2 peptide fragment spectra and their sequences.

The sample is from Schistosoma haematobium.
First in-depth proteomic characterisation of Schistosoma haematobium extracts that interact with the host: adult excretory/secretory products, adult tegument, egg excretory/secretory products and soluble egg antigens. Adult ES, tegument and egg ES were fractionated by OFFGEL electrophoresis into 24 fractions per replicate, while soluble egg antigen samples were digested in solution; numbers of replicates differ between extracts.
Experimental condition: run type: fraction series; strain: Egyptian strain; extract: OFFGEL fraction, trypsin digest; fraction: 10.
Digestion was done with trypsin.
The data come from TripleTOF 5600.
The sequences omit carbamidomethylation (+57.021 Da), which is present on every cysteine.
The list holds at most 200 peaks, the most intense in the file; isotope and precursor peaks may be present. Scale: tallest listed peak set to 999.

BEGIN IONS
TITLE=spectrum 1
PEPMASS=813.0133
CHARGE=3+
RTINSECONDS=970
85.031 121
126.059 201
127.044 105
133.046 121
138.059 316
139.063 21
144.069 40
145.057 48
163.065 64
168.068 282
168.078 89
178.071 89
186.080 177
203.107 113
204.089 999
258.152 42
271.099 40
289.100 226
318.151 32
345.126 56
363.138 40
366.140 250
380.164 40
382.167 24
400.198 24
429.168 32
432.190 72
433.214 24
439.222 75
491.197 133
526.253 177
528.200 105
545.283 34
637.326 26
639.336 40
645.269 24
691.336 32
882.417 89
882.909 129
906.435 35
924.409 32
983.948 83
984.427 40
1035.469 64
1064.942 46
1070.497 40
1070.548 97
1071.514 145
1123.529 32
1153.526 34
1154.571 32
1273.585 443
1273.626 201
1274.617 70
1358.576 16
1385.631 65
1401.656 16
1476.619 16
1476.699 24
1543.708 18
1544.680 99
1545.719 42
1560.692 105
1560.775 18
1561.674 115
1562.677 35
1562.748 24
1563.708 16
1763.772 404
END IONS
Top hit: TTCQPGYNISYEK plus an N-glycan near 876 Da; its composition is open
How sure: 0.90
Other candidates: -
Annotated peaks:
168.068  ox HexNAc-2H2O
186.080  ox HexNAc-H2O
204.089  ox HexNAc
289.100  int. CQ
345.126  b3-H2O
363.138  b3
366.140  ox HexHexNAc
400.198  y10+++
432.190  int. PGYN
439.222  y3
491.197  b4
526.253  y4
528.200  ox Hex2HexNAc
639.336  y5
645.269  b6
983.948  Y2++
1035.469  b9
1064.942  Y3++
1070.497  y9
1560.692  Y0
1763.772  Y1

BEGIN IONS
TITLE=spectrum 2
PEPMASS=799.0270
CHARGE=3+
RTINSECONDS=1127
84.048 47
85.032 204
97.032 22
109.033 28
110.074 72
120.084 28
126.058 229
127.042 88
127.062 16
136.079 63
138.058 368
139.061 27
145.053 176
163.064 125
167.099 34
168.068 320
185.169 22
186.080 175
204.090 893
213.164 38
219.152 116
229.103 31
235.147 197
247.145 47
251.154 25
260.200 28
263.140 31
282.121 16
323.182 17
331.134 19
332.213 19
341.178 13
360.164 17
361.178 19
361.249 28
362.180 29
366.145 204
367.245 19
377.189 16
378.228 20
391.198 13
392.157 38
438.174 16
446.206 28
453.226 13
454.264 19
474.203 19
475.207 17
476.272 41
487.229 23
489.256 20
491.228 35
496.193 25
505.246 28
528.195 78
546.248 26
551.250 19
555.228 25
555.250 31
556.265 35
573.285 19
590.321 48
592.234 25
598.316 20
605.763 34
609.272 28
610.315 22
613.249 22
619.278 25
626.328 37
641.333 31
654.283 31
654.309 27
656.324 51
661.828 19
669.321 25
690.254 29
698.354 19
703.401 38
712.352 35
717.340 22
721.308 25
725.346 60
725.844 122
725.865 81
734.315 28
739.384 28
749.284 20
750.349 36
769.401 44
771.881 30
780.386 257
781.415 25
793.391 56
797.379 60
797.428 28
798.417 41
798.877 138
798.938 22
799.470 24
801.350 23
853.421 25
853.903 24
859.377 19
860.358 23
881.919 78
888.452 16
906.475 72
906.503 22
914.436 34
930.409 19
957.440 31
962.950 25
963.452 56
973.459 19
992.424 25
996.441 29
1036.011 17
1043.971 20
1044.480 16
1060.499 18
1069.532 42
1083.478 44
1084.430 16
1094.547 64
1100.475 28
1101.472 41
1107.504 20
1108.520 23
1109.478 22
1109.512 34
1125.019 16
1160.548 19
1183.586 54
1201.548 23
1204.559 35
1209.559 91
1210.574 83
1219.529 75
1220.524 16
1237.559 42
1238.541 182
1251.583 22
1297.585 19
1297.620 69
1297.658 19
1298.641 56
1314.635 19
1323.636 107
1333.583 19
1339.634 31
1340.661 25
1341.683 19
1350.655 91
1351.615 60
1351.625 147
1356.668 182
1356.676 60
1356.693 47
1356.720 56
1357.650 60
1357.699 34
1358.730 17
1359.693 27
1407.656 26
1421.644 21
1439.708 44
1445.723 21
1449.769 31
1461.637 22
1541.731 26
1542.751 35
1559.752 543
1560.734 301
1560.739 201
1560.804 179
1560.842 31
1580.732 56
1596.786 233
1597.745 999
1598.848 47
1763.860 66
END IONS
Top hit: YVNNYLN[Glycan:HexNAc2Hex3Fuc1]DTLK
How sure: 0.90
Other candidates: -
Theoretical neutral mass: 2394.0473 Da
Backbone bonds with an ion: 7 of 10
Annotated peaks:
136.079  immonium Y
168.068  ox HexNAc-2H2O
204.090  ox HexNAc
235.147  a2
260.200  y2
263.140  b2
361.249  y3
366.145  ox HexHexNAc
391.198  int. NYL
392.157  int. NNY
476.272  y4
491.228  b4
505.246  int. NNYL
528.195  ox Hex2HexNAc
590.321  y5
654.283  b5
703.401  y6
750.349  b6-NH3
780.386  Y1++
881.919  Y2++
996.441  b8
1094.547  y9
1356.676  Y0
1559.752  Y1